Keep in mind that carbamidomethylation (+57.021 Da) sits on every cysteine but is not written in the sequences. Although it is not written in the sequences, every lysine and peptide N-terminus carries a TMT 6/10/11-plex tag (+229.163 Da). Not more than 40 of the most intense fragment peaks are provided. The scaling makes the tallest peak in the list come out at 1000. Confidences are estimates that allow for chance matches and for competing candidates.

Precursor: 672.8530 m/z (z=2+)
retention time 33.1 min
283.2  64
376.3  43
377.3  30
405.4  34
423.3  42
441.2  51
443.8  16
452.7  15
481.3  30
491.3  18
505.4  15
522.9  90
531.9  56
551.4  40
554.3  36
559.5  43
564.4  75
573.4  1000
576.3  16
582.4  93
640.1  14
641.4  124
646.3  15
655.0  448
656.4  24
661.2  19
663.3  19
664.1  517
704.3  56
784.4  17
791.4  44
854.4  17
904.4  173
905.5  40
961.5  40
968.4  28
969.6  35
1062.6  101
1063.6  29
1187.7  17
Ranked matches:
1. FQAQSLGTTY - 99%
Mods: only the fixed ones | Chemical formula: C58[13C]4H94N13[15N]O19 | Error: -0.7 ppm | Matched intensity: 38% | Cleavages seen: 6 of 9 | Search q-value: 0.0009 | Order taken from the database: Q2-Q4, T9-Y10
Interpreted peaks:
y2	283.2
b1	377.3
y4-H2O	423.3
y4	441.2
y5	554.3
y6	641.4
parent-H2O 2+	664.1
b4	704.3
b5	791.4
b6	904.4
b6 M+1	905.5
b7	961.5
y9	968.4
b8	1062.6
b8 M+1	1063.6

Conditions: Source species: Homo sapiens. Protease used: trypsin. These are CID spectra. Low-resolution MS/MS; allow 0.5 m/z on fragment masses.